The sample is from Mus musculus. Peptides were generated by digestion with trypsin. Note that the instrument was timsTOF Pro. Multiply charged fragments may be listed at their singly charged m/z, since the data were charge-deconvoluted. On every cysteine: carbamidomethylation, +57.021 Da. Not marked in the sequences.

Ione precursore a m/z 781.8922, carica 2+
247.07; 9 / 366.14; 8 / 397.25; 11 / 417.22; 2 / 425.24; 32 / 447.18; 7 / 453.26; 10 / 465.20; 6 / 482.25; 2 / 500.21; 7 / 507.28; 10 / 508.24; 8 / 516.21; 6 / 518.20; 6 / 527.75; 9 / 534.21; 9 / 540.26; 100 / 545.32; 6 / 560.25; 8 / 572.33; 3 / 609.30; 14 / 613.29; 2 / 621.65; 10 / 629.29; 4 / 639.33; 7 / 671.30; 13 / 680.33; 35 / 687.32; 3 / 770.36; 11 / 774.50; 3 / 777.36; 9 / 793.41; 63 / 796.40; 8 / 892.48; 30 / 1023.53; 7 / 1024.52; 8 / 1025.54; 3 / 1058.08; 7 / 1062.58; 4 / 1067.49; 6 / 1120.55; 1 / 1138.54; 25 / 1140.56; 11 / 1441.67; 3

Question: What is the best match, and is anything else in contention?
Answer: (pyro)-QSIIDMVLATEMTK, probability 0.99

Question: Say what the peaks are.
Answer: [(540.26, "b5"), (793.41, "y7"), (680.33, "y6"), (425.24, "b4"), (892.48, "y8"), (1138.54, "y10"), (609.30, "y5"), (671.30, "b6"), (770.36, "b7"), (247.07, "int DM"), (508.24, "y4"), (1023.53, "y9"), (1120.55, "y10-H2O")]